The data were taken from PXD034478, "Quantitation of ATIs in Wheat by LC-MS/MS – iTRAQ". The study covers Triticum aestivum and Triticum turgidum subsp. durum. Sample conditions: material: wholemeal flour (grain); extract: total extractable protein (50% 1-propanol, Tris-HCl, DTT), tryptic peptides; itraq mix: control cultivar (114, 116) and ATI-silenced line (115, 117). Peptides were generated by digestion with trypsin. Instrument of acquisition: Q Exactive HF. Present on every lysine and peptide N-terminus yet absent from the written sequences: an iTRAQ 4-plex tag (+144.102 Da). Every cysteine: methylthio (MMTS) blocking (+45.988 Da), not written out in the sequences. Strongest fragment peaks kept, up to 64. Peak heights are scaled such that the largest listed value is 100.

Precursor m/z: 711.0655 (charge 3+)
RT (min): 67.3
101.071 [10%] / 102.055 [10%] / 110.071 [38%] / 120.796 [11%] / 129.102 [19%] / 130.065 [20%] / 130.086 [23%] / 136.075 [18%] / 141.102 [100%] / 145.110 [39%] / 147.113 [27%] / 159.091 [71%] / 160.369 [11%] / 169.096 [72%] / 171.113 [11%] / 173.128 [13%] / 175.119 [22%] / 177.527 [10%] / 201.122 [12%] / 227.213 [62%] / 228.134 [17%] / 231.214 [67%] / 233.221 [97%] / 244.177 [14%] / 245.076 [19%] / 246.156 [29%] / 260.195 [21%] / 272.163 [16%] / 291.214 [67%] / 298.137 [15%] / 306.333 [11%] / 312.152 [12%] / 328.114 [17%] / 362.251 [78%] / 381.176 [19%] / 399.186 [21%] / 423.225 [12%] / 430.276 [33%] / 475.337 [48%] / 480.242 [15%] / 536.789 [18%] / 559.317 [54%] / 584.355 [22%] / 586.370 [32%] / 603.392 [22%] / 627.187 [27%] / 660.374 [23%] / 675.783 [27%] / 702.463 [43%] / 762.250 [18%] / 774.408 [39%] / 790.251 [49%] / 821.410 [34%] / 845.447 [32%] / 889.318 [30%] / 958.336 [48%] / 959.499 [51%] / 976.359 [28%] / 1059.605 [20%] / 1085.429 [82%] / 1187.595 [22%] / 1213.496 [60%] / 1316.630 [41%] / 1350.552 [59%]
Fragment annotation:
362.251 y2+
291.214 y1+
559.317 b4+
959.499 b8+
475.337 y3+
702.463 y5+
1316.630 b11+
774.408 b6+
145.110 whole tag
430.276 b3+
845.447 b7+
586.370 y4-NH3+
246.156 b1+
660.374 b5+
603.392 y4+
1187.595 b10+
1059.605 y8+
101.071 imm Q
102.055 imm E
Candidate: TLAETNANLDEIVQLAK (prob. 99%)
Monoisotopic mass: 2130.1776 Da | Mass error: -1.4 ppm | Bonds covered: 15 of 16 | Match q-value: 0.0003 | From protein: Xylose isomerase (TRITD_2Av1G032620, A0A9R1NKN3) | Position in protein: 155-171 | Measured neutral mass: 2130.175 Da | Residues whose order the peaks leave open: L2-A3